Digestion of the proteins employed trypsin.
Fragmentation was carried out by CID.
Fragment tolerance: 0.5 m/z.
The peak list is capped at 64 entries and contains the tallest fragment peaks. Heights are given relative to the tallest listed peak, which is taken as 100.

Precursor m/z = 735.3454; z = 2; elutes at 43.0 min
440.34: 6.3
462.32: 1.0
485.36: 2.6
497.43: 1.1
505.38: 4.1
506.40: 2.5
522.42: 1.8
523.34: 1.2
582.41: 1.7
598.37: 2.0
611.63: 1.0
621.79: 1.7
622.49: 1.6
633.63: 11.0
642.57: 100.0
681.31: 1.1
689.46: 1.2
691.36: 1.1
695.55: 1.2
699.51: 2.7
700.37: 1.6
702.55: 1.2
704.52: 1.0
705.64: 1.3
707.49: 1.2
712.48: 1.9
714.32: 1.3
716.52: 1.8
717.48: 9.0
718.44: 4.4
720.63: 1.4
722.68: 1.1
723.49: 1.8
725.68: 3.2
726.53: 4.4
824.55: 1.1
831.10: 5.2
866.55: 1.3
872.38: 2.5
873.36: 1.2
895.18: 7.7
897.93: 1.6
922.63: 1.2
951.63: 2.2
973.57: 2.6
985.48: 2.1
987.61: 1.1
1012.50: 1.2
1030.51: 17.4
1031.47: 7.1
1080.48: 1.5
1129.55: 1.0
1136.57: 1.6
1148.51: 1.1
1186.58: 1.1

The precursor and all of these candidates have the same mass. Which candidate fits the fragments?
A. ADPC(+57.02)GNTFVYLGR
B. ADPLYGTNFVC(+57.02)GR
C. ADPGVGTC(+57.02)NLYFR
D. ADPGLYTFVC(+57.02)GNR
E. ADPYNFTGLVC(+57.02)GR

C. b and y ions with a match: 5 for A, 4 for B, 14 for C, 6 for D and 4 for E.

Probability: 99%
Annotated peaks:
642.57: y11++
1030.51: y8+
633.63: y11-H2O++
1031.47: y8+ isotope
440.34: b5+
726.53: p-H2O++
485.36: y3+
973.57: y7+
985.48: b10+